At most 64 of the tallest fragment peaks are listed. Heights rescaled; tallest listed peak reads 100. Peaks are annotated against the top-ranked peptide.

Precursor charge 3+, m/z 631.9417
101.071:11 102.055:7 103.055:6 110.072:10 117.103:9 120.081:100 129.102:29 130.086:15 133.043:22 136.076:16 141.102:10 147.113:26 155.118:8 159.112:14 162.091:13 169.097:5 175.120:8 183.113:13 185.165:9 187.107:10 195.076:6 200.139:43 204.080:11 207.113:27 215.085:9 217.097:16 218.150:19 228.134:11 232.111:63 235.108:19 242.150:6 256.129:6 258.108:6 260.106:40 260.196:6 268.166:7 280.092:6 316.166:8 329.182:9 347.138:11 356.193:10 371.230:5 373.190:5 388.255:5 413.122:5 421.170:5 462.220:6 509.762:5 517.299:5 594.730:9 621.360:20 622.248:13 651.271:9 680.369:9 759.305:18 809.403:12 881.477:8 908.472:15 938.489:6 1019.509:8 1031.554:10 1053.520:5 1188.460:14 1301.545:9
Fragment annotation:
- 147.113: y1 +K
- 218.150: y2 +A
- 462.220: y4 +DE
- 622.248: y5 +C[Carbamidomethyl]
- 759.305: y6 +H
- 1188.460: y10
- 594.730: y10(2+)
- 1301.545: y11 +L
- 651.271: y11(2+)
- 235.108: b2 +FS
- 129.102: y1-H2O
- 130.086: y1-NH3
- 200.139: y2-H2O
- 329.182: y3-H2O
- 217.097: b2-H2O
- 316.166: b3-H2O
- 207.113: a2
- 347.138: SVC[Carbamidomethyl] internal
- 373.190: C[Carbamidomethyl]VL internal
- 413.122: HC[Carbamidomethyl]D internal
- 101.071: Q immonium
- 102.055: E immonium
- 110.072: H immonium
- 120.081: F immonium
- 133.043: C(cam) immonium
ID: FSVC[Carbamidomethyl]VLGDQ[Deamidated]QHC[Carbamidomethyl]DEAK
Probability correct: 60%
Competing matches: FSVC[Carbamidomethyl]VLGDQQ[Deamidated]HC[Carbamidomethyl]DEAK, 40%
Source protein: Large ribosomal subunit protein uL1 (RPL10A, P62906) | Protein's organism: Homo sapiens | Neutral mass: 1892.803 Da

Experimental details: Species of origin: Homo sapiens. Proteome profiling of primary human endothelial cells and fibroblasts stimulated with interleukin 1-beta, fractionated into secreted, cytoplasmic and nuclear proteins, to define cell type-specific inflammatory signatures. This dataset holds only the nuclear protein fraction of untreated (control) human umbilical vein endothelial cells. Experimental condition: strain: primary human umbilical vein endothelial cells (HUVEC); material: cells; extract: nuclear protein fraction; treatment: untreated control; method: Q Exactive, data-dependent label-free. The proteins had been digested by trypsin. Fragmentation was done with HCD.